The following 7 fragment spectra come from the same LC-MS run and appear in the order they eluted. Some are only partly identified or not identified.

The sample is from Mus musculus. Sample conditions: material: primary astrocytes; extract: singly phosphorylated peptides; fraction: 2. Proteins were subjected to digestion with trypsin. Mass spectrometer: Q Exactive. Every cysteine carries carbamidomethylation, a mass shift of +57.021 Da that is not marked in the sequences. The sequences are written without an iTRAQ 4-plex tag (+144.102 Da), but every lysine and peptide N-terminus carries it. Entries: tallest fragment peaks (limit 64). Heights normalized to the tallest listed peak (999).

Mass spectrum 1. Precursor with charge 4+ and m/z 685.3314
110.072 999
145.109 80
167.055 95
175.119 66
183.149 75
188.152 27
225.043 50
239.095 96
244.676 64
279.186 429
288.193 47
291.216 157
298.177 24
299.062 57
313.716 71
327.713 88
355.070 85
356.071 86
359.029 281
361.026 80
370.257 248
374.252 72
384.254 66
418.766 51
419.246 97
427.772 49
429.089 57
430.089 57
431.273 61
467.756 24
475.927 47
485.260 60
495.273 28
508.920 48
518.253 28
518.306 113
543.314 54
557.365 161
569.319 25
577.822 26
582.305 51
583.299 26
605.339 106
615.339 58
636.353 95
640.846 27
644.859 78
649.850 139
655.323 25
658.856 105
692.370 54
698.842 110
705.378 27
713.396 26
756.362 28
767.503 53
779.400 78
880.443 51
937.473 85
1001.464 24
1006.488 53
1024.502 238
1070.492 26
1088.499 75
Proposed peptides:
  AKS(ph)PISSGSSGSHVSGTSSSSGM(ox)K 0.99
Order not fixed by the main ion series: A1-K2, S3-V14, G16-S18, G22-M23
Peaks accounted for:
110.072 999 H immonium
145.109 80 cleaved tag
167.055 95 ?
175.119 66 ?
183.149 75 ?
188.152 27 a1
225.043 50 ?
239.095 96 ?
244.676 64 b2++
279.186 429 b3-H3PO4++
288.193 47 ?
291.216 157 y1
298.177 24 PIS internal
299.062 57 ?
313.716 71 ?
327.713 88 b4-H3PO4++
355.070 85 ?
356.071 86 ?
359.029 281 ?
361.026 80 ?
370.257 248 ?
374.252 72 y2-CH4SO
384.254 66 b5-H3PO4++
418.766 51 ?
419.246 97 ?
427.772 49 b6-H3PO4++
429.089 57 ?
430.089 57 ?
431.273 61 y3-CH4SO
467.756 24 b6-H2O++
475.927 47 ?
485.260 60 ?
495.273 28 y3
508.920 48 ?
518.253 28 ?
518.306 113 y4-CH4SO
543.314 54 b9-H3PO4++
557.365 161 b3-H3PO4
569.319 25 ?
577.822 26 ?
582.305 51 y4
583.299 26 b9-H2O++
605.339 106 y5-CH4SO
615.339 58 b11-H3PO4++
636.353 95 ?
640.846 27 ?
644.859 78 ?
649.850 139 ?
655.323 25 b11-H2O++
658.856 105 b12-H3PO4++
692.370 54 y6-CH4SO
698.842 110 b12-H2O++
705.378 27 ?
713.396 26 ?
756.362 28 y6
767.503 53 b5-H3PO4
779.400 78 y7-CH4SO
880.443 51 ?
937.473 85 y9-CH4SO
1001.464 24 y9
1006.488 53 ?
1024.502 238 y10-CH4SO
1070.492 26 y10-H2O
1088.499 75 y10

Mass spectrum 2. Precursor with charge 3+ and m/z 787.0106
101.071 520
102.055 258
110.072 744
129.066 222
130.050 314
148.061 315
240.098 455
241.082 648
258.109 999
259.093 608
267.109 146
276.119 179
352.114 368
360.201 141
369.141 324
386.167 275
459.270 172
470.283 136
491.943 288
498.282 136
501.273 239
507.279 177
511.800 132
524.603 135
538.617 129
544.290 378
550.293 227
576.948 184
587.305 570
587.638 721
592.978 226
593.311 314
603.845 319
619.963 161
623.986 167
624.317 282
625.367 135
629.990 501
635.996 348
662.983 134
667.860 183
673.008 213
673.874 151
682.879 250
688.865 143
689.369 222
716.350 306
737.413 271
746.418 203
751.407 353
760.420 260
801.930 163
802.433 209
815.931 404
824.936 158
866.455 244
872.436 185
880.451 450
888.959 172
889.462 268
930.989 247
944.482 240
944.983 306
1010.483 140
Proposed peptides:
  SQVVRS(ph)RTPSAS(ph)HEEQQE 0.35
  SQVVRS(ph)RT(ph)PSASHEEQQE 0.25
  SQVVRS(ph)RTPS(ph)ASHEEQQE 0.20
Positional isomers that this scan does not fully resolve.
Peaks accounted for for the first candidate:
101.071 520 Q immonium
102.055 258 E immonium
110.072 744 H immonium
129.066 222 ?
130.050 314 y1-H2O
148.061 315 y1
240.098 455 ?
241.082 648 ?
258.109 999 y2-H2O
259.093 608 y2-NH3
267.109 146 ?
276.119 179 y2
352.114 368 ?
360.201 141 b2
369.141 324 ?
386.167 275 y3-H2O
459.270 172 b3
470.283 136 b7-H3PO4++
491.943 288 ?
498.282 136 ?
501.273 239 ?
507.279 177 ?
511.800 132 ?
524.603 135 ?
538.617 129 ?
544.290 378 ?
550.293 227 ?
576.948 184 ?
587.305 570 ?
587.638 721 ?
592.978 226 ?
593.311 314 ?
603.845 319 ?
619.963 161 ?
623.986 167 ?
624.317 282 ?
625.367 135 ?
629.990 501 ?
635.996 348 ?
662.983 134 ?
667.860 183 ?
673.008 213 ?
673.874 151 ?
682.879 250 ?
688.865 143 ?
689.369 222 ?
716.350 306 ?
737.413 271 ?
746.418 203 ?
751.407 353 ?
760.420 260 ?
801.930 163 ?
802.433 209 ?
815.931 404 ?
824.936 158 ?
866.455 244 ?
872.436 185 ?
880.451 450 ?
888.959 172 ?
889.462 268 ?
930.989 247 ?
944.482 240 ?
944.983 306 ?
1010.483 140 ?

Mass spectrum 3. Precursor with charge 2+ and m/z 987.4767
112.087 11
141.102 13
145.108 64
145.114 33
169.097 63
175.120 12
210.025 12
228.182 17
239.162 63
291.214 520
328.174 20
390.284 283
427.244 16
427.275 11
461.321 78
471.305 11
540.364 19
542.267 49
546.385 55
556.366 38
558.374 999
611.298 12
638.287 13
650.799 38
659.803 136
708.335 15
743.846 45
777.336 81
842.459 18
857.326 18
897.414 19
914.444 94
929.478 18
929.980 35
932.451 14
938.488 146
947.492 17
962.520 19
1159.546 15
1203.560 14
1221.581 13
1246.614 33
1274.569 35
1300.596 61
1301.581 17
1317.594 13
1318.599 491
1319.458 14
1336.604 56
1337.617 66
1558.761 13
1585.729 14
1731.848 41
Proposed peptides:
  GGS(ph)VDRTDTSTDPAVK 0.95
Order not fixed by the main ion series: G1-D8, T9-D12
Peaks accounted for:
112.087 11 R-NH3 immonium
141.102 13 PA-CO internal
145.108 64 cleaved tag
145.114 33 ?
169.097 63 PA internal
175.120 12 ?
210.025 12 ?
228.182 17 ?
239.162 63 ?
291.214 520 y1
328.174 20 b3-H3PO4
390.284 283 y2
427.244 16 b4-H3PO4
427.275 11 ?
461.321 78 y3
471.305 11 ?
540.364 19 y4-H2O
542.267 49 b5-H3PO4
546.385 55 ?
556.366 38 ?
558.374 999 y4
611.298 12 ?
638.287 13 ?
650.799 38 ?
659.803 136 b12-H3PO4++
708.335 15 b13-H3PO4++
743.846 45 b14-H3PO4++
777.336 81 ?
842.459 18 ?
857.326 18 ?
897.414 19 ?
914.444 94 b8-H3PO4
929.478 18 ?
929.980 35 ?
932.451 14 ?
938.488 146 precursor-H3PO4++
947.492 17 ?
962.520 19 y8
1159.546 15 ?
1203.560 14 ?
1221.581 13 ?
1246.614 33 ?
1274.569 35 ?
1300.596 61 ?
1301.581 17 ?
1317.594 13 ?
1318.599 491 b12-H3PO4
1319.458 14 ?
1336.604 56 ?
1337.617 66 ?
1558.761 13 ?
1585.729 14 ?
1731.848 41 ?

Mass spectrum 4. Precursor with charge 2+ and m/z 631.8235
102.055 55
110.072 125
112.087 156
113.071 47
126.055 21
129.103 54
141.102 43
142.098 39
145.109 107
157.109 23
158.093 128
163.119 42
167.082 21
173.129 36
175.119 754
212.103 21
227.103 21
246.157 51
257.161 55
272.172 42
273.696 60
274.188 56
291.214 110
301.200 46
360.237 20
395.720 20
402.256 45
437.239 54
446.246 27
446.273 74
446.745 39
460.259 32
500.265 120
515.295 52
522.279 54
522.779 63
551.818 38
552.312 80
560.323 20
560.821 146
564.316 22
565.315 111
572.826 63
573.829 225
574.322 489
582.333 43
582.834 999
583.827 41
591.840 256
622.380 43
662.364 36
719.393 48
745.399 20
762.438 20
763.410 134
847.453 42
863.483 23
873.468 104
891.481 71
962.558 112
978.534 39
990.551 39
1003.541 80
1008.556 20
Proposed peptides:
  TRTFS(ph)ATVR 0.98
Order not fixed by the main ion series: T3-S5, A6-T7
Peaks accounted for:
102.055 55 ?
110.072 125 ?
112.087 156 R-NH3 immonium
113.071 47 ?
126.055 21 ?
129.103 54 ?
141.102 43 ?
142.098 39 ?
145.109 107 cleaved tag
157.109 23 y1-H2O
158.093 128 y1-NH3
163.119 42 ?
167.082 21 ?
173.129 36 ?
175.119 754 y1
212.103 21 ?
227.103 21 ?
246.157 51 b1
257.161 55 y2-NH3
272.172 42 ?
273.696 60 ?
274.188 56 y2
291.214 110 ?
301.200 46 ?
360.237 20 ?
395.720 20 b6-H3PO4++
402.256 45 b2
437.239 54 ?
446.246 27 b7-H3PO4++
446.273 74 y4
446.745 39 ?
460.259 32 y8-H3PO4++
500.265 120 ?
515.295 52 y5-H3PO4
522.279 54 ?
522.779 63 ?
551.818 38 ?
552.312 80 ?
560.323 20 ?
560.821 146 ?
564.316 22 ?
565.315 111 ?
572.826 63 ?
573.829 225 ?
574.322 489 ?
582.333 43 ?
582.834 999 precursor-H3PO4++
583.827 41 ?
591.840 256 ?
622.380 43 ?
662.364 36 y6-H3PO4
719.393 48 b5-H3PO4
745.399 20 ?
762.438 20 ?
763.410 134 y7-H3PO4
847.453 42 ?
863.483 23 ?
873.468 104 ?
891.481 71 b7-H3PO4
962.558 112 ?
978.534 39 ?
990.551 39 b8-H3PO4
1003.541 80 ?
1008.556 20 ?

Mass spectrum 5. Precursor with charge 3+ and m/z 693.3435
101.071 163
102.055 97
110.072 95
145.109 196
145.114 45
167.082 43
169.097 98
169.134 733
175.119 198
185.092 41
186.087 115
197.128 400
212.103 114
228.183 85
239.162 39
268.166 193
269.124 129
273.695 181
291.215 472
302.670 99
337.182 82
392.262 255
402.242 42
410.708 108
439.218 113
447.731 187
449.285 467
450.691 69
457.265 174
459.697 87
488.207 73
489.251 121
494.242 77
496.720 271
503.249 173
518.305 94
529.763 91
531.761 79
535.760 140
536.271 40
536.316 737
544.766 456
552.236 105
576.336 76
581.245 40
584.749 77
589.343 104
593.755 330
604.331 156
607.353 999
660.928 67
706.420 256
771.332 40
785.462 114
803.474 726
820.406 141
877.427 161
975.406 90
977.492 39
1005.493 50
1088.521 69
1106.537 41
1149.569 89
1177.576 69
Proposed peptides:
  RSS(ph)FSEGQTAPVASGTK 0.60
  RS(ph)SFSEGQTAPVASGTK 0.40
Positional isomers that this scan does not fully resolve.
Peaks accounted for for the first candidate:
101.071 163 Q immonium
102.055 97 E immonium
110.072 95 ?
145.109 196 cleaved tag
145.114 45 ?
167.082 43 ?
169.097 98 AP internal
169.134 733 PV-CO internal
175.119 198 ?
185.092 41 ?
186.087 115 GQ internal
197.128 400 PV internal
212.103 114 ?
228.183 85 ?
239.162 39 ?
268.166 193 APV internal
269.124 129 ?
273.695 181 ?
291.215 472 y1
302.670 99 b4-H3PO4++
337.182 82 ?
392.262 255 y2
402.242 42 y7++
410.708 108 b6-H3PO4++
439.218 113 b7-H3PO4++
447.731 187 ?
449.285 467 y3
450.691 69 b6-H2O++
457.265 174 b3-H3PO4
459.697 87 b6++
488.207 73 b7++
489.251 121 ?
494.242 77 ?
496.720 271 ?
503.249 173 b8-H3PO4++
518.305 94 y4-H2O
529.763 91 ?
531.761 79 ?
535.760 140 ?
536.271 40 ?
536.316 737 y4
544.766 456 ?
552.236 105 b8++
576.336 76 ?
581.245 40 ?
584.749 77 ?
589.343 104 y5-H2O
593.755 330 b9-H2O++
604.331 156 b4-H3PO4
607.353 999 y5
660.928 67 ?
706.420 256 y6
771.332 40 b5-H2O
785.462 114 y7-H2O
803.474 726 y7
820.406 141 b6-H3PO4
877.427 161 b7-H3PO4
975.406 90 b7
977.492 39 ?
1005.493 50 b8-H3PO4
1088.521 69 ?
1106.537 41 b9-H3PO4
1149.569 89 ?
1177.576 69 b10-H3PO4

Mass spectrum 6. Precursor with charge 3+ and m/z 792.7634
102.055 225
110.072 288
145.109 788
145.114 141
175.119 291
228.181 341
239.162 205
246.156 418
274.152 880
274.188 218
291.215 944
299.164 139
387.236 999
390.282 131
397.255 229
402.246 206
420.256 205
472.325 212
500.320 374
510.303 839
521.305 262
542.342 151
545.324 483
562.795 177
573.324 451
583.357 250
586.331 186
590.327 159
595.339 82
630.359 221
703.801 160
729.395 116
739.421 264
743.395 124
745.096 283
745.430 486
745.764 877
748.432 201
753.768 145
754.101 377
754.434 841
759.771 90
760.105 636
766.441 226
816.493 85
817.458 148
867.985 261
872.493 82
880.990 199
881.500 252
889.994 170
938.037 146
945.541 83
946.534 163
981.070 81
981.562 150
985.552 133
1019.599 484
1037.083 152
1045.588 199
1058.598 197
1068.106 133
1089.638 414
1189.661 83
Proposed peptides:
  ELITTKDTS(ph)PEKTEK 0.95
Order not fixed by the main ion series: T4-D7, T8-S9, P10-E11
Peaks accounted for:
102.055 225 E immonium
110.072 288 ?
145.109 788 cleaved tag
145.114 141 ?
175.119 291 ?
228.181 341 ?
239.162 205 ?
246.156 418 a1
274.152 880 b1
274.188 218 y1-NH3
291.215 944 y1
299.164 139 ?
387.236 999 b2
390.282 131 ?
397.255 229 y4++
402.246 206 y2-H2O
420.256 205 y2
472.325 212 a3
500.320 374 b3
510.303 839 y6++
521.305 262 y3
542.342 151 ?
545.324 483 b7++
562.795 177 ?
573.324 451 ?
583.357 250 b4-H2O
586.331 186 ?
590.327 159 TTKD internal
595.339 82 y8-H3PO4++
630.359 221 b9-H3PO4++
703.801 160 ?
729.395 116 PEKTE internal
739.421 264 ?
743.395 124 ?
745.096 283 ?
745.430 486 ?
745.764 877 ?
748.432 201 ?
753.768 145 ?
754.101 377 ?
754.434 841 ?
759.771 90 ?
760.105 636 precursor-H3PO4+++
766.441 226 ?
816.493 85 ?
817.458 148 ?
867.985 261 ?
872.493 82 ?
880.990 199 ?
881.500 252 ?
889.994 170 y12-H3PO4++
938.037 146 ?
945.541 83 ?
946.534 163 y13-H3PO4++
981.070 81 ?
981.562 150 ?
985.552 133 ?
1019.599 484 y6
1037.083 152 ?
1045.588 199 ?
1058.598 197 ?
1068.106 133 ?
1089.638 414 b7
1189.661 83 y8-H3PO4

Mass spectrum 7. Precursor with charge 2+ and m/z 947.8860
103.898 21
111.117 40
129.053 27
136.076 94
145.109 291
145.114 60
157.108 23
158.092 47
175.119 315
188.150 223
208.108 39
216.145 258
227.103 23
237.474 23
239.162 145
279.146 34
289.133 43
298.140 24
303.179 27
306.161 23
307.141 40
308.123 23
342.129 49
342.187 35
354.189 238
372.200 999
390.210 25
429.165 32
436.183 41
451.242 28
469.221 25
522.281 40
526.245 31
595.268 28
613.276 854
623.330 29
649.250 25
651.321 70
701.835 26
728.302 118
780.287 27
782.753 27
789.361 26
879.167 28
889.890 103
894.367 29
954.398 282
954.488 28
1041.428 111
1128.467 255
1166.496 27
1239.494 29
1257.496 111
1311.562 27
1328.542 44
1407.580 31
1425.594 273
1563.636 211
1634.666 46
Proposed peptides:
  ASS(ph)PAESSPEDSGYMR 0.99
Order not fixed by the main ion series: P9-E10
Peaks accounted for:
103.898 21 ?
111.117 40 ?
129.053 27 ?
136.076 94 Y immonium
145.109 291 cleaved tag
145.114 60 ?
157.108 23 y1-H2O
158.092 47 y1-NH3
175.119 315 y1
188.150 223 a1
208.108 39 ?
216.145 258 b1
227.103 23 PE internal
237.474 23 ?
239.162 145 ?
279.146 34 ?
289.133 43 y2-NH3
298.140 24 PAE internal
303.179 27 b2
306.161 23 y2
307.141 40 ?
308.123 23 SGY internal
342.129 49 PED internal
342.187 35 ?
354.189 238 ?
372.200 999 b3-H3PO4
390.210 25 ?
429.165 32 SPED internal
436.183 41 ?
451.242 28 ?
469.221 25 y3
522.281 40 ?
526.245 31 y4
595.268 28 y5-H2O
613.276 854 y5
623.330 29 ?
649.250 25 PEDSGY internal
651.321 70 ?
701.835 26 ?
728.302 118 y6
780.287 27 ?
782.753 27 ?
789.361 26 ?
879.167 28 ?
889.890 103 ?
894.367 29 ?
954.398 282 y8
954.488 28 ?
1041.428 111 y9
1128.467 255 y10
1166.496 27 ?
1239.494 29 y11-H2O
1257.496 111 y11
1311.562 27 ?
1328.542 44 y12
1407.580 31 y13-H2O
1425.594 273 y13
1563.636 211 ?
1634.666 46 ?